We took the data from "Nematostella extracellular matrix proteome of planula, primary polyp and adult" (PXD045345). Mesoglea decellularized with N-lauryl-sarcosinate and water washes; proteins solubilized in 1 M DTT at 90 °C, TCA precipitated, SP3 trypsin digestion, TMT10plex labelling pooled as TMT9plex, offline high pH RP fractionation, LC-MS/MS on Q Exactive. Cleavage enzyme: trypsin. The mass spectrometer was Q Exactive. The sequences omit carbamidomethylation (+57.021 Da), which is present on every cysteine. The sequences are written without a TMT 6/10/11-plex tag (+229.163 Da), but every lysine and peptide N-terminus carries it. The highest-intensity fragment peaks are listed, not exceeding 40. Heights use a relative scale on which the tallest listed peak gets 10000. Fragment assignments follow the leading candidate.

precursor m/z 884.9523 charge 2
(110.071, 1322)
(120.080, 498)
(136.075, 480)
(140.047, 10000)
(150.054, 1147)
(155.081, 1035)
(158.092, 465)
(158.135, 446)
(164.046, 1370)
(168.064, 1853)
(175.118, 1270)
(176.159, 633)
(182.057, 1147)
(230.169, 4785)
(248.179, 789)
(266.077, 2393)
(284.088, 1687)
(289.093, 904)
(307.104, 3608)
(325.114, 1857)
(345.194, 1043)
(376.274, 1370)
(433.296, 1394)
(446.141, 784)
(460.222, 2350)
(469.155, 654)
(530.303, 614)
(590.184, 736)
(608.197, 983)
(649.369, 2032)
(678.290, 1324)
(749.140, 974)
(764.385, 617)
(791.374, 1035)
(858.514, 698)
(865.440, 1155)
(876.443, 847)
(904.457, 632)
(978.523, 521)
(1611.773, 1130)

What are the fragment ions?
y1+ +K 376.27, y2+ +G 433.30, y4+ +SE 649.37, y6+ +TD 865.44, y7+ +I 978.52, b1+ +D 345.19, b2+ +D 460.22, b4+ +MS 678.29, b5+ +I 791.37, b6+ +I 904.46, p-NH3++ 876.44, intact tag 230.17

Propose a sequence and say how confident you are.
1. DDMSIITDSEGK	confident

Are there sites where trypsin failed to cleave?
No missed sites.

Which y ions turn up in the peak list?
y1, y2, y4, y6 and y7.